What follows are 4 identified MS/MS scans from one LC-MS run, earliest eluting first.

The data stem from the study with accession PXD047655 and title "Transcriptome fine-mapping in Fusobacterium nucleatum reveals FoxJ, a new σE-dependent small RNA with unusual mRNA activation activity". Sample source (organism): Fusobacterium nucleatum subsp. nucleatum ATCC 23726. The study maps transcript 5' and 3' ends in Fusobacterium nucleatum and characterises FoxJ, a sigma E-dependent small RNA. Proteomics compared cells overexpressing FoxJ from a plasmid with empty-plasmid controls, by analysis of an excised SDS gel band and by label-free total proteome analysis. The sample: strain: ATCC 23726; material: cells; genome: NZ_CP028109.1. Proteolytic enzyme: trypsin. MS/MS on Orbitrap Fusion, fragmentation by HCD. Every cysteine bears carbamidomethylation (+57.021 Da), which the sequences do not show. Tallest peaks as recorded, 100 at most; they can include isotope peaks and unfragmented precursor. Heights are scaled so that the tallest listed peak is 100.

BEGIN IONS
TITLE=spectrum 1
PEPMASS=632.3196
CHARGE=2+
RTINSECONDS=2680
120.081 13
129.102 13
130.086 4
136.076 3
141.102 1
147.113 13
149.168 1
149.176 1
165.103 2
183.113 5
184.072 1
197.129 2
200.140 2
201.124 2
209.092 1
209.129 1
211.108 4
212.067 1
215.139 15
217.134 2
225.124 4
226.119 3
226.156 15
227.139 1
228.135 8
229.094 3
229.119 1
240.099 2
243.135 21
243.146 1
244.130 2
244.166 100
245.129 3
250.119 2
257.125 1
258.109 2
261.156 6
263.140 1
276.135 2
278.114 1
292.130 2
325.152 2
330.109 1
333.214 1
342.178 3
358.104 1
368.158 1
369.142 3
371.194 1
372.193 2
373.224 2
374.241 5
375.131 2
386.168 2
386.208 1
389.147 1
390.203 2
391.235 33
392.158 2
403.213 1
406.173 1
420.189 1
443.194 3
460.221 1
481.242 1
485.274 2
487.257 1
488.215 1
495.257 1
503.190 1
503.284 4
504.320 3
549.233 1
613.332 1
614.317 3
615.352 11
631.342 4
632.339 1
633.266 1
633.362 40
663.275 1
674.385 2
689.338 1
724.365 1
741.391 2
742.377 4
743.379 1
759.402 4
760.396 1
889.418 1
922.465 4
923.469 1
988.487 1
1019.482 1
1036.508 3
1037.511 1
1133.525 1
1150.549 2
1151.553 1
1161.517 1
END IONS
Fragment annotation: 129.102 y1-H2O; 130.086 y1-NH3; 136.076 Imm-Y; 147.113 y1; 200.140 a2; 211.108 b2-NH3; 228.135 b2; 243.146 y2-H2O; 244.130 y2-NH3; 261.156 y2; 325.152 b3-NH3; 342.178 b3; 368.158 int(QQE-H2O); 371.194 int(QEL); 374.241 y3; 386.168 int(QQE); 392.158 int(NNY); 406.173 int(NYQ); 420.189 int(YQQ); 485.274 y4-H2O; 488.215 b4-NH3; 503.284 y4; 549.233 int(YQQE); 613.332 y5-H2O; 614.317 y5-NH3; 741.391 y6-H2O; 742.377 y6-NH3; 743.379 y6-NH3 isotope; 759.402 y6; 922.465 y7; 923.469 y7 isotope; 1019.482 y8-NH3; 1036.508 y8; 1037.511 y8 isotope; 1133.525 y9-NH3; 1150.549 y9; 1151.553 y9 isotope
Possible peptides:
1) INNYQQELNK	very high, 99%
Explained intensity: 25%
Protein: TolC family protein (HMPREF0397_1344, D5RDQ9)

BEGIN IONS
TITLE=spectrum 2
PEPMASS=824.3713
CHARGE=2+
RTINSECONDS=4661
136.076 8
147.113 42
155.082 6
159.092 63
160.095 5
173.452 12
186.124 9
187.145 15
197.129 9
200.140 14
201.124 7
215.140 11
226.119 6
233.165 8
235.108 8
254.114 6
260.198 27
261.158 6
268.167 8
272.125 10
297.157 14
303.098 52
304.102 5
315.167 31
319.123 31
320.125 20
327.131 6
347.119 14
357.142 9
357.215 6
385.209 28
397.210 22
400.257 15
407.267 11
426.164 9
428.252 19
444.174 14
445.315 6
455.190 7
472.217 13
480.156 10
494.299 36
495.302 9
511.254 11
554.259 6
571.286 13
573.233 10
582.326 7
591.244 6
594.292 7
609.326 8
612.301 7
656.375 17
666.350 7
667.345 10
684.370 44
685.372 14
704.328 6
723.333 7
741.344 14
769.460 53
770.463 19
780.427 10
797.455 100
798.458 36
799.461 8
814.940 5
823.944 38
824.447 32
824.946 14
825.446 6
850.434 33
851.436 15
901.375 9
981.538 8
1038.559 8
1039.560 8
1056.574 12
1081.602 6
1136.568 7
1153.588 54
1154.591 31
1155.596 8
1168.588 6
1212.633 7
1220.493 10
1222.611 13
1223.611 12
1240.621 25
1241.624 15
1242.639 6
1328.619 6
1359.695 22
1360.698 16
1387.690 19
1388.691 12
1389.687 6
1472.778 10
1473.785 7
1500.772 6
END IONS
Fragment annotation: 159.092 Imm-W; 160.095 Imm-W isotope; 200.140 b2; 297.157 b3-H2O; 315.167 b3; 400.257 a4; 428.252 b4; 480.156 y3; 582.326 b6; 1168.588 b11; 1220.493 y10; 1328.619 b12
Possible peptides:
1) AKDIPGLENTECWD	high, 90%
Explained intensity: 13%

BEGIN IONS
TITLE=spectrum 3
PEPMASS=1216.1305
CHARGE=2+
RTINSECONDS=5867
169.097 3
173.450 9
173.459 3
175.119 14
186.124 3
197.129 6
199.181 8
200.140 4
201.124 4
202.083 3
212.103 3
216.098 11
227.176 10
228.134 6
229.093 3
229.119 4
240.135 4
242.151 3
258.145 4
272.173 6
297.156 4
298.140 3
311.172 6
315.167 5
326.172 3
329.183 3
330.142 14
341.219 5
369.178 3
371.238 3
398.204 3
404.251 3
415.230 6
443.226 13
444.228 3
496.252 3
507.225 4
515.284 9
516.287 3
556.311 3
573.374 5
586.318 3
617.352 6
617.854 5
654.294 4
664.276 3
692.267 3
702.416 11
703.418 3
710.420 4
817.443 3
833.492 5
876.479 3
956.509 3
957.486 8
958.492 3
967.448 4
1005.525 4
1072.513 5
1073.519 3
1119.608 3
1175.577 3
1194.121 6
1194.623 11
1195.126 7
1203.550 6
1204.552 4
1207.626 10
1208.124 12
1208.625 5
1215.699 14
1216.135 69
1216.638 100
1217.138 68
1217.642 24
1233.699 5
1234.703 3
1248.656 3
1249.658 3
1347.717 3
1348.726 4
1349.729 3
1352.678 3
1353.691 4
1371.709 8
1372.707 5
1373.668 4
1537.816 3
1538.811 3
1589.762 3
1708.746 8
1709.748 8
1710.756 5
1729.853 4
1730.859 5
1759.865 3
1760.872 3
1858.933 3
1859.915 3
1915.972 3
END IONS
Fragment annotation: 175.119 y1; 216.098 b2; 330.142 b3; 341.219 int(NII); 415.230 a4; 443.226 b4; 444.228 b4 isotope; 556.311 b5; 573.374 y5; 617.352 y10^2+; 617.854 y10^2+ isotope; 702.416 y6; 703.418 y6 isotope; 817.443 y7; 956.509 y8-NH3; 1207.626 precursor-NH3^2+; 1208.124 precursor-NH3^2+ isotope; 1208.625 precursor-NH3^2+ 2nd isotope; 1216.135 precursor^2+; 1216.638 precursor^2+ isotope; 1217.138 precursor^2+ 2nd isotope; 1217.642 precursor^2+ 3rd isotope; 1233.699 y10; 1234.703 y10 isotope; 1348.726 y11; 1349.729 y11 isotope; 1729.853 b15; 1730.859 b15 isotope; 1759.865 y15-NH3; 1760.872 y15-NH3 isotope; 1858.933 y16-NH3
Possible peptides:
1) TNNIIVGQNEDLFRDELIATR	very high, 99%
Explained intensity: 58%
Protein: tRNA-specific 2-thiouridylase MnmA 1 (mnmA1, Q8R5X3)

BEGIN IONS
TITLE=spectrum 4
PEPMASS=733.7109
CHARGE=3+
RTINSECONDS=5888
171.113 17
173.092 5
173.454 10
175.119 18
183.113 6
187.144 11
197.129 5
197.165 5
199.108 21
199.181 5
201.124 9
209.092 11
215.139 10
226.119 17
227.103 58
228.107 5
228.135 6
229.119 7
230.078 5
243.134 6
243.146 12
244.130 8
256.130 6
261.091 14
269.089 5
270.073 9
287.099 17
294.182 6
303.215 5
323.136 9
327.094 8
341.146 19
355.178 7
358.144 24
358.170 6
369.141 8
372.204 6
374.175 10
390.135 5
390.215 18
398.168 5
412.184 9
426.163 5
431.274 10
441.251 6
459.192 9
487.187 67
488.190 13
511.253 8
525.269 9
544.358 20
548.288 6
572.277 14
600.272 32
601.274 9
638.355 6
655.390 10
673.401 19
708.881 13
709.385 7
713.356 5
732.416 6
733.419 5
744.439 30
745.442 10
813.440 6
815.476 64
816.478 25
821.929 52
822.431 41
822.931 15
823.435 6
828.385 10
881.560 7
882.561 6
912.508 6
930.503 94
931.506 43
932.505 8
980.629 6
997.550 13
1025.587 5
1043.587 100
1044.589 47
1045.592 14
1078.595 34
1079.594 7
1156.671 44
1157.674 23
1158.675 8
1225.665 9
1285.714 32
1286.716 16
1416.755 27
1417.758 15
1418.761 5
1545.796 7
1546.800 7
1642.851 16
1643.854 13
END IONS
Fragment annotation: 175.119 y1; 243.146 a3; 303.215 y2; 374.175 int(MEI); 390.135 int(EME); 431.274 y3; 544.358 y4; 655.390 y5-H2O; 673.401 y5; 708.881 y12^2+; 709.385 y12^2+ isotope; 744.439 y6; 745.442 y6 isotope; 815.476 y7; 816.478 y7 isotope; 930.503 y8; 931.506 y8 isotope; 932.505 y8 2nd isotope; 1043.587 y9; 1044.589 y9 isotope; 1045.592 y9 2nd isotope; 1156.671 y10; 1157.674 y10 isotope; 1158.675 y10 2nd isotope; 1285.714 y11; 1286.716 y11 isotope; 1416.755 y12; 1417.758 y12 isotope; 1418.761 y12 2nd isotope; 1545.796 y13; 1546.800 y13 isotope
Possible peptides:
1) GVNNGVP(ox)EMEIIDAAEIQKR	high, 85%
2) GVNNGVPEM(ox)EIIDAAEIQKR	very low, 15%
Explained intensity: 47%
Protein: FAD/NAD(P)-binding oxidoreductase (FN0183, Q8RGU4)